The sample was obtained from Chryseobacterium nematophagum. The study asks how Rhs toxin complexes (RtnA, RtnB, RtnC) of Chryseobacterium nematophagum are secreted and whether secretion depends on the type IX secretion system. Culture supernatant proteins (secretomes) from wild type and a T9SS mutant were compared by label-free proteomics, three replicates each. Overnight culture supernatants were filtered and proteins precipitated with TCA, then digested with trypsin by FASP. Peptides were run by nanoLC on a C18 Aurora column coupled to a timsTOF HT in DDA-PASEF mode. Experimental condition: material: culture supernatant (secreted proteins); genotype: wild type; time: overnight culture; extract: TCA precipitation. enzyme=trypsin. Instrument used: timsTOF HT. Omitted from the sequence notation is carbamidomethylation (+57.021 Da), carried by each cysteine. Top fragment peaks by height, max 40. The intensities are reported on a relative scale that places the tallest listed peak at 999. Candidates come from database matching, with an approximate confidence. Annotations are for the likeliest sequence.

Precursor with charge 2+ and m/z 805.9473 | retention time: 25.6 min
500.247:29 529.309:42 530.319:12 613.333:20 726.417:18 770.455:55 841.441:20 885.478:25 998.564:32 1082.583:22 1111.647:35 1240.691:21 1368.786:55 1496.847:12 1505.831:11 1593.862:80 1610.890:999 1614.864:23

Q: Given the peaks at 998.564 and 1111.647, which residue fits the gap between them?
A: With a residue mass of 113.084, leucine or isoleucine (L/I) matches the gap of 113.083.

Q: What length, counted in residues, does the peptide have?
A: 13 residues in total.

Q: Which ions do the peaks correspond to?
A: y4 = 529.309 | y6 +QI = 770.455 | y7 +D = 885.478 | y8 +I = 998.564 | y9 +I = 1111.647 | y10 +E = 1240.691 | y11 +K = 1368.786 | y12 +Q = 1496.847 | b4 = 500.247 | b5 +I = 613.333 | b6 +I = 726.417 | b7 +D = 841.441 | b9 +QI = 1082.583 | parent = 1610.890

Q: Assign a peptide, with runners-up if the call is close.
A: NQKEIIDQIPEKR (firm, 99%)